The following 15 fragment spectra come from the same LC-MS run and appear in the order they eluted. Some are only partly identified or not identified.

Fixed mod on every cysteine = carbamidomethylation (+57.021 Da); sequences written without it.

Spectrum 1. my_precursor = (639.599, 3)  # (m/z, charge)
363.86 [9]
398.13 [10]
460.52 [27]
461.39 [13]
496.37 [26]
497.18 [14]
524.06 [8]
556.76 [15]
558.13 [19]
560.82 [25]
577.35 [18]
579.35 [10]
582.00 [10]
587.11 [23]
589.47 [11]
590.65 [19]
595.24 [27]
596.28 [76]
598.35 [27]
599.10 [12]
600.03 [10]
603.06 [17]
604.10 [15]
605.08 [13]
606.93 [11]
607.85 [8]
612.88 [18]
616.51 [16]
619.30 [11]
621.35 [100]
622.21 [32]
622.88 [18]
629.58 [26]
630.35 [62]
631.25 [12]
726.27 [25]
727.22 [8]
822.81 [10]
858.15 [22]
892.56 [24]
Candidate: MAADHHAADAEAPAHSAED
Confidence: 99%
Mods: none
Elemental formula: C77H113N25O31S
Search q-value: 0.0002
Residues whose order the peaks leave open: M1-A2, A3-A8, D9-A10, P13-A14, H15-E18
Matched peaks: 363.86 (y7(2+)) | 496.37 (b10(2+)) | 556.76 (y11(2+)) | 558.13 (y5) | 560.82 (b11(2+)) | 596.28 (b12(2+)) | 726.27 (y7) | 727.22 (y7 M+1) | 858.15 (y17(2+)) | 892.56 (b18(2+))

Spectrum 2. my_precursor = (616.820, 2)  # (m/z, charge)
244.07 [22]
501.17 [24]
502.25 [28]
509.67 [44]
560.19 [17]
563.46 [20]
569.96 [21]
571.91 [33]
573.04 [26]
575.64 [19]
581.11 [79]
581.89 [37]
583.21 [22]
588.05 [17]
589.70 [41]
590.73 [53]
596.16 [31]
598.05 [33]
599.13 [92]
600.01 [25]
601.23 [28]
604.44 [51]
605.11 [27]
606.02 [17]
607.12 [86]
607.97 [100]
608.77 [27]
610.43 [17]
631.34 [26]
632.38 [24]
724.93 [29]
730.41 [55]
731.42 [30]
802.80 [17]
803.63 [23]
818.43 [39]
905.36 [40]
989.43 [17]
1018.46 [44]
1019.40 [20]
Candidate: ITLSWMEQPK
Confidence: 99%
Mods: none
Elemental formula: C56H89N13O16S
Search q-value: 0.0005
Residues whose order the peaks leave open: E7-Q8, P9-K10
Matched peaks: 244.07 (y2) | 501.17 (y4) | 509.67 (y8(2+)) | 560.19 (y9(2+)) | 583.21 (b5-18) | 601.23 (b5) | 607.97 (p-18(2+)) | 818.43 (y6) | 905.36 (y7) | 989.43 (b8) | 1018.46 (y8) | 1019.40 (y8 M+1)

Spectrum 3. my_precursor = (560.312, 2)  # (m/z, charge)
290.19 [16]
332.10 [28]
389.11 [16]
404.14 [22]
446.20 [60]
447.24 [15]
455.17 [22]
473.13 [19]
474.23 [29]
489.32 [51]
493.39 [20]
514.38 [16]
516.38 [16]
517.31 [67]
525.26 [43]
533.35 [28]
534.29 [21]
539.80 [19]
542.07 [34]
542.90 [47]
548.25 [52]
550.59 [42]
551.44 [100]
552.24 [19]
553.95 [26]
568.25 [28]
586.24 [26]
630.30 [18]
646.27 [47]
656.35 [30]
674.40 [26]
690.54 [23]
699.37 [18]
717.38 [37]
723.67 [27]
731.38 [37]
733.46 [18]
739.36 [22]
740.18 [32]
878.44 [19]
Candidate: AAFLASLGVDR
Confidence: 99%
Mods: none
Elemental formula: C50H82N14O15
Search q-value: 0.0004
Residues whose order the peaks leave open: F3-L4, S6-L7, V9-R11
Matched peaks: 290.19 (y2 or b3) | 389.11 (y3) | 446.20 (y4) | 447.24 (y4 M+1) | 474.23 (b5) | 489.32 (y9(2+)) | 525.26 (y10(2+)) | 551.44 (p-18(2+)) | 646.27 (y6) | 656.35 (b7-18) | 674.40 (b7) | 699.37 (y7-18) | 717.38 (y7) | 731.38 (b8)

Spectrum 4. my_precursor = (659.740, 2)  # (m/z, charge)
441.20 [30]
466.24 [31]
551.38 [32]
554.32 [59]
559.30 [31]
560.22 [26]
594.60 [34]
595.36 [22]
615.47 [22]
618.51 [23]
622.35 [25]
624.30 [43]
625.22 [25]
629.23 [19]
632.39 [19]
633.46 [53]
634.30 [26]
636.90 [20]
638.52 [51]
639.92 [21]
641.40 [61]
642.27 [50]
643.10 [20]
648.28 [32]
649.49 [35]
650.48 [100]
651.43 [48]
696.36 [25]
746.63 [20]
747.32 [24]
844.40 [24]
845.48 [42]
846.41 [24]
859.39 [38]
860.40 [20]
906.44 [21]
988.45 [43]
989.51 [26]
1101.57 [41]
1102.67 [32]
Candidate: EAPAMGGM[+15.9949]GGM[+15.9949]DY
Confidence: 30%
Could also be: EAPAM[+15.9949]GGM[+15.9949]GGMDY [20%]; EAPAM[+15.9949]GGMGGM[+15.9949]DY [10%]
These differ only in where the modification sits.
Matched peaks under the best match: 650.48 (p-18(2+))

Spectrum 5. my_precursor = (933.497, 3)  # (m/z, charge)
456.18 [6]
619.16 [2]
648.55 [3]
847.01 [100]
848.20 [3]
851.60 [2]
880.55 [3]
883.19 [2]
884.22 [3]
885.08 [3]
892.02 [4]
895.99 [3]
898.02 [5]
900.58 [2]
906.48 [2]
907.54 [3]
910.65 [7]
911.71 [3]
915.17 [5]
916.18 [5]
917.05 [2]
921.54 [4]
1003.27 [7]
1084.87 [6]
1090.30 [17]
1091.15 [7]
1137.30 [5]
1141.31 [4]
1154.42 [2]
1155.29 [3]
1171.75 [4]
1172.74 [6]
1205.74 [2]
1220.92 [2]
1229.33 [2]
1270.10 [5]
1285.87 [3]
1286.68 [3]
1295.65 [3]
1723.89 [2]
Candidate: LFPCLYGQPSAAVVPSAEPVETKPLK
Confidence: 90%
Mods: only the fixed ones
Elemental formula: C129H204N30O37S
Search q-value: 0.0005
Residues whose order the peaks leave open: P3-C4, P9-V14, P15-K26
Matched peaks: 648.55 (y12(2+)) | 847.01 (y24(3+)) | 851.60 (b7) | 895.99 (y25(3+)) | 910.65 (y18(2+)) | 1003.27 (y20(2+)) | 1084.87 (y21(2+)) | 1141.31 (y22(2+)) | 1295.65 (y12)

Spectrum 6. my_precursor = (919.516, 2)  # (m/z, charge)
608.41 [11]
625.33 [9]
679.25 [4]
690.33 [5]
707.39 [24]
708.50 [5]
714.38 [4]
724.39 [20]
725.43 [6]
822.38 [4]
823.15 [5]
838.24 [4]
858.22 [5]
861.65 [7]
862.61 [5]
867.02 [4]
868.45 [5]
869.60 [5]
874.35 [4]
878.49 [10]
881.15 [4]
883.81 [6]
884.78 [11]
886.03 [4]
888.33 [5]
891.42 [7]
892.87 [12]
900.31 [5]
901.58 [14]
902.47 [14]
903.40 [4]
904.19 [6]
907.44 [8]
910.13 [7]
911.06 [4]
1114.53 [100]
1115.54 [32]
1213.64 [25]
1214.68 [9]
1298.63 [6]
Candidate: LAVNNIVPETPSEITLK
Confidence: 90%
Mods: none
Elemental formula: C82H140N20O27
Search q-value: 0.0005
Residues whose order the peaks leave open: L1-I6, P8-P11, S12-K17
Matched peaks: 608.41 (b6-17) | 625.33 (b6) | 690.33 (y6) | 707.39 (b7-17) | 708.50 (b7-17 M+1) | 724.39 (b7) | 725.43 (b7 M+1) | 1114.53 (y10) | 1115.54 (y10 M+1) | 1213.64 (y11) | 1214.68 (y11 M+1)

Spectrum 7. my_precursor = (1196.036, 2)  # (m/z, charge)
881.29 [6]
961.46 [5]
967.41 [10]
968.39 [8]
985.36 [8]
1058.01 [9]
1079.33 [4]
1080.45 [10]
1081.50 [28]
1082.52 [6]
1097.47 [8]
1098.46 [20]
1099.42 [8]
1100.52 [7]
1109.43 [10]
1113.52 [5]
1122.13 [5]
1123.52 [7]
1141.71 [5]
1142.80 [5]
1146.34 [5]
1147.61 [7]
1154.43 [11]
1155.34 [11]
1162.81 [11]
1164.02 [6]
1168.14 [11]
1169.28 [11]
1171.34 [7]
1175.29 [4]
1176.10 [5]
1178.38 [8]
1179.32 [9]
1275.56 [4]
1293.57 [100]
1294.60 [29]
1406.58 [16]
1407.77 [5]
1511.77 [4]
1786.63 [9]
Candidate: YINTLCGYIPSPMGESSVDCK
Confidence: 90%
Mods: only the fixed ones
Elemental formula: C102H159N25O35S3
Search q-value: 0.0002
Residues whose order the peaks leave open: Y1-I2, N3-L5, C6-Y8, P10-S11, P12-M13, G14-K21
Matched peaks: 881.29 (y8) | 967.41 (b8-18) | 985.36 (b8) | 1058.01 (y19(2+)) | 1080.45 (b9-18) | 1081.50 (b9-17) | 1082.52 (b9-17 M+1) | 1098.46 (b9) | 1099.42 (b9 M+1) | 1109.43 (y10) | 1178.38 (y11-18 or b10-17) | 1179.32 (y11-17) | 1275.56 (y12-18) | 1293.57 (y12) | 1294.60 (y12 M+1) | 1406.58 (y13) | 1407.77 (y13 M+1) | 1786.63 (y16)

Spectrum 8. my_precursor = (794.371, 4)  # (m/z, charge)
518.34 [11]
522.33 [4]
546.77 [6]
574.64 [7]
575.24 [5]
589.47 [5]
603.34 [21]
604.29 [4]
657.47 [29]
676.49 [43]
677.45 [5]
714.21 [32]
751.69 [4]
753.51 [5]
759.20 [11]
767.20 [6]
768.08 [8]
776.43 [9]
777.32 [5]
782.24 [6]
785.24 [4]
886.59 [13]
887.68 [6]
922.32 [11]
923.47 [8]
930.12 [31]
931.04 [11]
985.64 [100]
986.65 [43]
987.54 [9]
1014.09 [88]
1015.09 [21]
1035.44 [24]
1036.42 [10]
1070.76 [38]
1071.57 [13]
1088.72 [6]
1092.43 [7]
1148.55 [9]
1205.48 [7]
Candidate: DTHFEEYIIGPDDELADDGLAPDEEKLK
Confidence: 90%
Mods: none
Elemental formula: C139H208N32O53
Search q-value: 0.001
Residues whose order the peaks leave open: D1-E6, P11-K28
Matched peaks: 518.34 (b8(2+)) | 603.34 (b10(2+)) | 657.47 (y18(3+)) | 676.49 (y19(3+)) | 714.21 (y20(3+)) | 759.20 (b6) | 922.32 (b7) | 985.64 (y18(2+)) | 1014.09 (y19(2+)) | 1035.44 (b8) | 1036.42 (b8 M+1) | 1070.76 (y20(2+)) | 1148.55 (b9) | 1205.48 (b10)

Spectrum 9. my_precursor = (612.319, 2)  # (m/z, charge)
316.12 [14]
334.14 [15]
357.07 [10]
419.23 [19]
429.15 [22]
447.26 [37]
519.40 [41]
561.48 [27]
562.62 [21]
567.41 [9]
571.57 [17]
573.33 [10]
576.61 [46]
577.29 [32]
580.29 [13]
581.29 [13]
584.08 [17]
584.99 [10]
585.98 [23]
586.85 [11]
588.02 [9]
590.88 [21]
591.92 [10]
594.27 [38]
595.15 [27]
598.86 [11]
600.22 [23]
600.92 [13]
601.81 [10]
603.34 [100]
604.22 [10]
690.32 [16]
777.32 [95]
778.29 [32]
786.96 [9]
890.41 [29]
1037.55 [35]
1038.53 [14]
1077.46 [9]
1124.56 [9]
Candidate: VSFLSEDWLK
Confidence: 99%
Mods: none
Elemental formula: C58H86N12O17
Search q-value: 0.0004
Residues whose order the peaks leave open: E6-L9
Matched peaks: 316.12 (b3-18) | 334.14 (b3) | 419.23 (a4) | 429.15 (b4-18 or y3-17) | 447.26 (b4) | 519.40 (y8(2+)) | 603.34 (p-18(2+)) | 690.32 (y5) | 777.32 (y6) | 890.41 (y7) | 1037.55 (y8) | 1038.53 (y8 M+1) | 1077.46 (b9) | 1124.56 (y9)

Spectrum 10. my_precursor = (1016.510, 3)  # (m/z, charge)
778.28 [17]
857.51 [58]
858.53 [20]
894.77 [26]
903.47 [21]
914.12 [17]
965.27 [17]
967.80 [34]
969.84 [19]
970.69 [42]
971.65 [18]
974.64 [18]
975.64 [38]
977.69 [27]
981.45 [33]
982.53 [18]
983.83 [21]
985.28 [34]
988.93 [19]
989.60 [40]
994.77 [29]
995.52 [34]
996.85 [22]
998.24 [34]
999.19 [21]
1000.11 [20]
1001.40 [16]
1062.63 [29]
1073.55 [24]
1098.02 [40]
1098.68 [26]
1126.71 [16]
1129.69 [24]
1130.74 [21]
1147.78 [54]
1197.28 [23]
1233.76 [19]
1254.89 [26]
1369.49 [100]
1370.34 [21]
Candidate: YM[+15.9949]DNDVVAAIILGTGTNAAYVEHANAIPK
Confidence: 90%
Mods: oxidation on M2
Elemental formula: C134H211N35O44S
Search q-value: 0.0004
Residues whose order the peaks leave open: Y1-M2, D3-N4, G13-T14, G15-K29
Matched peaks: 778.28 (y15(2+)) | 857.51 (y17(2+)) | 914.12 (y18(2+)) | 970.69 (y19(2+)) | 995.52 (b9) | 1062.63 (y21(2+)) | 1098.02 (y22(2+)) | 1147.78 (y23(2+)) | 1197.28 (y24(2+)) | 1254.89 (y25(2+)) | 1369.49 (y27(2+))

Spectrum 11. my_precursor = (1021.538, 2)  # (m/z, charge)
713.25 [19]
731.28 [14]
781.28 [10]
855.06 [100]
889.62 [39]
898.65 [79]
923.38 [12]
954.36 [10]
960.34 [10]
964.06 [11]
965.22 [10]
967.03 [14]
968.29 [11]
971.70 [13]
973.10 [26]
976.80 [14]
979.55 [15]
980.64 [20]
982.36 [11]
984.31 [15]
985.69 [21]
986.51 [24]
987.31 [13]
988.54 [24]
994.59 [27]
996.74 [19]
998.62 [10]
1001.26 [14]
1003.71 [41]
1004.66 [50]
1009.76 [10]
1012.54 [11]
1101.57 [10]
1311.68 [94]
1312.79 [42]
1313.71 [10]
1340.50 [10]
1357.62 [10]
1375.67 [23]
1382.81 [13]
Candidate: VFSPNDAPLLEEDLEILK
Confidence: 90%
Mods: none
Elemental formula: C93H148N20O31
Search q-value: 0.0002
Residues whose order the peaks leave open: V1-F2, P4-D6, P8-L9, E11-K18
Matched peaks: 713.25 (b7-18) | 731.28 (b7) | 855.06 (y15(2+)) | 889.62 (y16-18(2+)) | 898.65 (y16(2+)) | 923.38 (b9-18) | 988.54 (y8) | 1012.54 (p-18(2+)) | 1101.57 (y9) | 1311.68 (y11) | 1312.79 (y11 M+1) | 1382.81 (y12)

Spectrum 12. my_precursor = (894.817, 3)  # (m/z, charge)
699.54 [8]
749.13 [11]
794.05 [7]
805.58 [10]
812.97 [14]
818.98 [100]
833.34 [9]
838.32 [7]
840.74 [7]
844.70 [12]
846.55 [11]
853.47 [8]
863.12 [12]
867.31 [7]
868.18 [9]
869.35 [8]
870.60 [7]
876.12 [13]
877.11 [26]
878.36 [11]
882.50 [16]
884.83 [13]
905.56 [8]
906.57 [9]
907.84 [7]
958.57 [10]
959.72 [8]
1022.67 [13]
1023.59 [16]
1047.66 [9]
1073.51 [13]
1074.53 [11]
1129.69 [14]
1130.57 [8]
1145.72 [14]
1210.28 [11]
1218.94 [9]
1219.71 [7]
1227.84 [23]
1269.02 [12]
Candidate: DLPVTIYESELHVIDGGPQLIFVK
Confidence: 99%
Mods: none
Elemental formula: C125H196N28O37
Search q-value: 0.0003
Residues whose order the peaks leave open: D1-L2, P3-V4, T5-I6, Y7-S9, E10-H12, P18-I21, F22-V23
Matched peaks: 699.54 (b12(2+)) | 749.13 (b13(2+)) | 805.58 (b14(2+)) | 818.98 (y22(3+)) | 833.34 (y15(2+)) | 844.70 (y7) | 863.12 (b15(2+)) | 882.50 (b16-18(2+)) | 958.57 (y9) | 959.72 (y9 M+1) | 1022.67 (y18(2+)) | 1023.59 (b19-18(2+)) | 1073.51 (y10) | 1074.53 (y10 M+1) | 1129.69 (y20(2+)) | 1145.72 (b21(2+)) | 1210.28 (b22-18(2+)) | 1227.84 (y22(2+)) | 1269.02 (b23(2+))

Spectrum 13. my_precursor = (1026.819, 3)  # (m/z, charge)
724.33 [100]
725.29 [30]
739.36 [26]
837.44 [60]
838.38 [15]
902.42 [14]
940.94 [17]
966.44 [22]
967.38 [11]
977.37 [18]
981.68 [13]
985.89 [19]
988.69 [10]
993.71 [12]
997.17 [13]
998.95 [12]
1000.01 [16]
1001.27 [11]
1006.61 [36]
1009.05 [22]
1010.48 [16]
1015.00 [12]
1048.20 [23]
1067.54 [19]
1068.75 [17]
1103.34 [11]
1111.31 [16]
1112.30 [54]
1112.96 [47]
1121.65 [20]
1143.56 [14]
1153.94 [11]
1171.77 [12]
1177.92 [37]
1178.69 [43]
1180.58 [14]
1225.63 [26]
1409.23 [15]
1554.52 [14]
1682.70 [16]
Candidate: ALAGDPDVYECTYVQSELTELPFFASR
Confidence: 90%
Mods: only the fixed ones
Elemental formula: C138H204N32O46S
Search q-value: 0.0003
Residues whose order the peaks leave open: A1-V8, E10-V14, S16-E17, P22-A25, S26-R27
Matched peaks: 724.33 (y6) | 725.29 (y6 M+1) | 739.36 (b8) | 837.44 (y7) | 838.38 (y7 M+1) | 902.42 (b9) | 940.94 (b17-18(2+)) | 966.44 (y8) | 967.38 (y8 M+1) | 1006.61 (b18(2+)) | 1067.54 (y9) | 1112.96 (b20-18(2+)) | 1121.65 (b20(2+)) | 1177.92 (b21(2+)) | 1180.58 (y10) | 1409.23 (b25(2+)) | 1554.52 (b14) | 1682.70 (b15)

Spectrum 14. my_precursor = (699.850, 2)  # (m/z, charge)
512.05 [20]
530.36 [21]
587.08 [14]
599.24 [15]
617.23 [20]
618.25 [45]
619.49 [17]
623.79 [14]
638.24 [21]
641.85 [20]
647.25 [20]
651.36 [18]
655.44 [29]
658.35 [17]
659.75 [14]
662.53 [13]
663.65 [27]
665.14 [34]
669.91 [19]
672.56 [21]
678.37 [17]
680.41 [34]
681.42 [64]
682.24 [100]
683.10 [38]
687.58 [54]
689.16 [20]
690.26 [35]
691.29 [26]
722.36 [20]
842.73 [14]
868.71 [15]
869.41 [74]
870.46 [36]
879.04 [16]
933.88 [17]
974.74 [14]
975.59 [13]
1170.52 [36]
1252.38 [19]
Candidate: DLDSVFFEIWK
Confidence: 99%
Mods: none
Elemental formula: C68H95N13O19
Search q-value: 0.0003
Residues whose order the peaks leave open: D1-L2, D3-V5, F7-K11
Matched peaks: 722.36 (y5) | 869.41 (y6) | 870.46 (y6 M+1) | 1170.52 (y9)

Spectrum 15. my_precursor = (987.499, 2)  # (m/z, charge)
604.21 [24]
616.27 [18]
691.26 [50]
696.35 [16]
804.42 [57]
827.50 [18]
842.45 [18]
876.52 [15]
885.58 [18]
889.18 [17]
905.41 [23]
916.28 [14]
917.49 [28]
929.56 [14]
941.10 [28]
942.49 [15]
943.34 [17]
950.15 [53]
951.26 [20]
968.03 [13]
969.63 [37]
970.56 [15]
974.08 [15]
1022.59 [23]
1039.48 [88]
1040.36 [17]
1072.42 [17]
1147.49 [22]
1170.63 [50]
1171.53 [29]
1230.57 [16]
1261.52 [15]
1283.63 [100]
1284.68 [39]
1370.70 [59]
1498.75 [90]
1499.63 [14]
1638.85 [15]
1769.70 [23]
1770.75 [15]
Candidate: [-17.0265]-QASITTELTEIISGASALEG
Confidence: 90%
Mods: cyclisation to pyroglutamate on the N-terminus
Elemental formula: C84H140N20O34
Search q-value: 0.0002
Residues whose order the peaks leave open: Q1-L8, T9-E10, G14-A15, S16-L18, E19-G20
Matched peaks: 604.21 (y7) | 691.26 (y8) | 696.35 (b7-18) | 804.42 (y9) | 827.50 (b8) | 917.49 (y10) | 1039.48 (b10-18) | 1040.36 (b10-18 M+1) | 1147.49 (y12) | 1170.63 (b11) | 1171.53 (b11 M+1) | 1283.63 (b12) | 1284.68 (b12 M+1) | 1370.70 (b13) | 1498.75 (b15) | 1499.63 (b15 M+1) | 1638.85 (b17-18) | 1769.70 (b18) | 1770.75 (b18 M+1)

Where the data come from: Protease used: trypsin. Fragmented using CID. Fragment tolerance: 0.5 m/z.